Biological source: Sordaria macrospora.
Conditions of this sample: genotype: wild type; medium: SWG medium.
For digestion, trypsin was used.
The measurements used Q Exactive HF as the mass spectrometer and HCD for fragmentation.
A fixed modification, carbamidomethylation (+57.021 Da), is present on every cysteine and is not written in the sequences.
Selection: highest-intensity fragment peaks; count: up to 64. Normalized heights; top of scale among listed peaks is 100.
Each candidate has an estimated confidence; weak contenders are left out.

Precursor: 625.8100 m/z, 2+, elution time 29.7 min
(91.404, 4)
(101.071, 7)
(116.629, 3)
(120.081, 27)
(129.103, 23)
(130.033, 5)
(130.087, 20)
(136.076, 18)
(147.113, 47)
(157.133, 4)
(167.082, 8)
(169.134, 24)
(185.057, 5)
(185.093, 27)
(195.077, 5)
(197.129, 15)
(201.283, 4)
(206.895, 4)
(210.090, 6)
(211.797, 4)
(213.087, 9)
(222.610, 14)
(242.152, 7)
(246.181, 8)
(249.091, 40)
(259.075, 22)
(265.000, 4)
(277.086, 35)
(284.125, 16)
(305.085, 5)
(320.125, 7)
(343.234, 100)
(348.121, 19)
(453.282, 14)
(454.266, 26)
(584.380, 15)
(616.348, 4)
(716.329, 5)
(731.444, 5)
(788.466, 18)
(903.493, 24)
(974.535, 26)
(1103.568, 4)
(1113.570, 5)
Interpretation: M(+15.99)EADGFIQPVK, 99%
Modified residues: oxidation on M1; Molecular formula: C55H87N13O18S; Precursor error: +3.3 ppm; Intensity explained: 81%; Protein match: ABC transporter domain-containing protein (SMACR_05099, A0A8S8ZWU8); Measured neutral mass: 1249.605 Da
Explained peaks: 147.11 [y1 +K], 246.18 [y2 +V], 343.23 [y3 +P], 584.38 [y5 +IQ], 731.44 [y6 +F], 788.47 [y7 +G], 903.49 [y8 +D], 974.54 [y9 +A], 1103.57 [y10 +E], 277.09 [b2 +M(+15.99)E], 348.12 [b3 +A], 129.10 [y1-H2O], 130.09 [y1-NH3], 453.28 [y4-H2O], 454.27 [y4-NH3], 213.09 [b2-CH4SO], 259.08 [b2-H2O], 284.13 [b3-CH4SO], 716.33 [b7-CH4SO], 249.09 [a2], 320.13 [a3], 169.13 [int(PV-CO)], 197.13 [int(PV)], 242.15 [int(IQ)], 101.07 [immonium Q], 120.08 [immonium F]